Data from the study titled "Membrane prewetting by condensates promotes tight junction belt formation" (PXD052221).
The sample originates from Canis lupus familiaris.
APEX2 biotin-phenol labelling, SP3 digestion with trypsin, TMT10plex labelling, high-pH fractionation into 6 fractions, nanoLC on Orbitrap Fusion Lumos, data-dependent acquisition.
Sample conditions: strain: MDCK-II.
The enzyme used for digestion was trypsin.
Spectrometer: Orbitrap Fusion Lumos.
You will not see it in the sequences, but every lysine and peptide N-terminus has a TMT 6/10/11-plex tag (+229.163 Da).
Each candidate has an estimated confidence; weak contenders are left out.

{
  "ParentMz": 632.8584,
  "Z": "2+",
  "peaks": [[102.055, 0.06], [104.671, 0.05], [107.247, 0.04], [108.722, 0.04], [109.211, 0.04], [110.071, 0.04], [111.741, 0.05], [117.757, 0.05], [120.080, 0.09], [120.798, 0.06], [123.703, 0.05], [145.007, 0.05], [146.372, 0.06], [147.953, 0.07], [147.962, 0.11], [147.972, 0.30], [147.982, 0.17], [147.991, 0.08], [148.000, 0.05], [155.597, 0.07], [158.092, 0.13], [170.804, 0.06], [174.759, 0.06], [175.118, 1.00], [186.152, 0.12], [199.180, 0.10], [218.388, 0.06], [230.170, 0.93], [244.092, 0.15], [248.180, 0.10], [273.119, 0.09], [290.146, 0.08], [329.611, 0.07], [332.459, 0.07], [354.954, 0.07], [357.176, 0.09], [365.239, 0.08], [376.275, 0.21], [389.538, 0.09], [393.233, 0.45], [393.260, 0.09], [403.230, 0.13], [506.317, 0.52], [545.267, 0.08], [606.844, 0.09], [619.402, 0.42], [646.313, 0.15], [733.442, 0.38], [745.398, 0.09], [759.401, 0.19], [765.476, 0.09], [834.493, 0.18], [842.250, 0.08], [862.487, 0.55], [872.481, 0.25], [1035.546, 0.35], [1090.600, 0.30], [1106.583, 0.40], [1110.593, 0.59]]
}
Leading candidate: YLINEIDR
Match probability: 99%
Calculated mass: 1263.7026 Da
Error: -0.3 ppm
Cleavages seen: 7 of 7
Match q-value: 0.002
Source protein: Dystonin (DST, A0A8C0N4J9)
Residues: 1172-1179
Organism: Canis lupus
Termini: one end was not made by the enzyme
Ions assigned:
y1: 175.118
y2: 290.146
y3: 403.230
y5: 646.313
y6: 759.401
y7: 872.481
b1: 393.233
b2: 506.317
b3: 619.402
b4: 733.442
b5: 862.487
b7: 1090.600
y1-NH3: 158.092
y2-NH3: 273.119
a1: 365.239
a5: 834.493
internal NE: 244.092
internal INE: 357.176
imm(E): 102.055
intact tag: 230.170